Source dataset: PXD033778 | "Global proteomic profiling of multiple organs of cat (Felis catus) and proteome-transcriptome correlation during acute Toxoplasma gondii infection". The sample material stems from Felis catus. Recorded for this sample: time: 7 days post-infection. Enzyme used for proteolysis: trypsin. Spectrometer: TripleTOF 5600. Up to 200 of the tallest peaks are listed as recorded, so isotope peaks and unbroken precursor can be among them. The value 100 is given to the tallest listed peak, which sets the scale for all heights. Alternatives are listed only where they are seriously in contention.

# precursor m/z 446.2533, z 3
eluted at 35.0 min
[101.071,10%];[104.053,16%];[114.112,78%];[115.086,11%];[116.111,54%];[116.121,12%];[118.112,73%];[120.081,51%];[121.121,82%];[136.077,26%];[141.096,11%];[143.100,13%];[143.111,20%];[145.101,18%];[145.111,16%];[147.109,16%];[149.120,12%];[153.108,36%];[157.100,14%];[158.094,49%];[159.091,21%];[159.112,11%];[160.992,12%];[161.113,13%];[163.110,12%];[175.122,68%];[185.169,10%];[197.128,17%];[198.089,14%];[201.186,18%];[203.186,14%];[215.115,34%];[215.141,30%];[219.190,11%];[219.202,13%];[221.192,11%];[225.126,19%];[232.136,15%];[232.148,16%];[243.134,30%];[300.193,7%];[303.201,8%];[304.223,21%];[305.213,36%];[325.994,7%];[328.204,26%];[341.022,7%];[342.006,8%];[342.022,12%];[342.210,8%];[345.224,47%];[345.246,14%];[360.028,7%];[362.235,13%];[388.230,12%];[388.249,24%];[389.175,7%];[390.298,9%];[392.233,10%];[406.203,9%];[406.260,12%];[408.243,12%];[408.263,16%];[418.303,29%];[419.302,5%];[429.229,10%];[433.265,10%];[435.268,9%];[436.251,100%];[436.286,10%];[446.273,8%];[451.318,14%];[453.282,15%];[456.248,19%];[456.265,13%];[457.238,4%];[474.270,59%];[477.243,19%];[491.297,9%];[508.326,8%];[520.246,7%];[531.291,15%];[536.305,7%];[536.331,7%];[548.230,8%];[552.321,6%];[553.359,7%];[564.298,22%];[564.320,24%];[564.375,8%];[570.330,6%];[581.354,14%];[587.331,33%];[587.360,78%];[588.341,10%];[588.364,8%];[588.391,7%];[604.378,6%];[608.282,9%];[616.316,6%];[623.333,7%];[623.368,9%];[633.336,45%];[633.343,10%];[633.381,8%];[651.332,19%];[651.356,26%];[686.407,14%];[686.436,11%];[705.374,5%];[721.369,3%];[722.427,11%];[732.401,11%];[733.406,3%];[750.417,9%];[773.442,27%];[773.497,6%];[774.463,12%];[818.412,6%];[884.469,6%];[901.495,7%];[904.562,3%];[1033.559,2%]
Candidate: (+304.21)-MQSVIELGR
Confidence: 99%
Monoisotopic mass: 1335.7487 Da; Mass error: -8.0 ppm; Backbone bonds with an ion: 8 of 8; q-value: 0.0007; Organism: Felis catus; Order taken from the database: none
Interpreted peaks:
175.122,y1
232.136,y2
345.224,y3
474.270,y4
587.360,y5
686.407,y6
773.442,y7
901.495,y8
436.251,b1
564.320,b2
651.332,b3
750.417,b4
158.094,y1-NH3
215.115,y2-NH3
328.204,y3-NH3
456.248,y4-H2O
457.238,y4-NH3
570.330,y5-NH3
884.469,y8-NH3
633.336,b3-H2O
732.401,b4-H2O
408.263,a1
536.305,a2
300.193,internal-SVI
101.071,immonium Q
104.053,immonium M
305.213,tag ion
114.112,reporter ion
116.111,reporter ion
116.121,reporter ion
118.112,reporter ion
121.121,reporter ion
588.364,y5 M+1
733.406,b4-H2O M+1